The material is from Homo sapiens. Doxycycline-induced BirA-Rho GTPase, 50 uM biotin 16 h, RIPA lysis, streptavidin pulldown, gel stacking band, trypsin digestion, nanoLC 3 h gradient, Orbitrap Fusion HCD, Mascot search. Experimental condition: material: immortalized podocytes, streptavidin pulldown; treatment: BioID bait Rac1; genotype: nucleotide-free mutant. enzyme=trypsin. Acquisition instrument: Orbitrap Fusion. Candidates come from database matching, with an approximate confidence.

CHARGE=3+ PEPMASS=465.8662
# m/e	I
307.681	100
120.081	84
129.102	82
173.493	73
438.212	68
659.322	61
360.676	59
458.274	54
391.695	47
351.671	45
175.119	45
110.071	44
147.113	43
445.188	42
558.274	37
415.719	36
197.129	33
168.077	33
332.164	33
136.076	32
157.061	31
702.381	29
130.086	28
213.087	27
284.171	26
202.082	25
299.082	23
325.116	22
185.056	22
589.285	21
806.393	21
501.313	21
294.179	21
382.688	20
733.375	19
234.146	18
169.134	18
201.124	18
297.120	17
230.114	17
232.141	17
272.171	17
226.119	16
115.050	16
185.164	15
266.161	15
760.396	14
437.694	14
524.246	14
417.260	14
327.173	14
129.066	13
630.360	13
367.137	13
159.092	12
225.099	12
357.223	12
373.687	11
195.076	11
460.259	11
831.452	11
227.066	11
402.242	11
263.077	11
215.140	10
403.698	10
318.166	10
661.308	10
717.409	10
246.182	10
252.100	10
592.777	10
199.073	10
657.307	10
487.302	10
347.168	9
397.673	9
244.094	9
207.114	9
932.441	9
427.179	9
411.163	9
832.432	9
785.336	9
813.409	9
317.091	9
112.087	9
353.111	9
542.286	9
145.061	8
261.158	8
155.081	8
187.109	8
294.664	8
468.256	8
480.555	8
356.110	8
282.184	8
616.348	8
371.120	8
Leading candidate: SNEDGSFTIC[Carboxymethyl]HK (prob. 0.99)
Mods: carboxymethylation on C10; Formula: C57H86N16O23S; Share of listed intensity explained: 29%; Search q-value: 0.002; Protein match: Copine-8 (CPNE8, Q86YQ8); Species: Homo sapiens; Neutral mass: 1394.577 Da; Residues the ladder does not order: S1-N2, E3-S6
Peaks accounted for:
147.113 y1
284.171 y2
445.188 y3
558.274 y4
659.322 y5
806.393 y6
403.698 y6 2+
202.082 b2
129.102 y1-H2O
130.086 y1-NH3
266.161 y2-H2O
427.179 y3-H2O
438.212 y7-H2O 2+
932.441 y8-H2O
185.056 b2-NH3
110.071 immonium H
120.081 immonium F
Probably mixed in: SHDAIIDDLNRK [z=3] - b2 225.099, b4 411.163, y3 417.260, b5 524.246, y6 760.396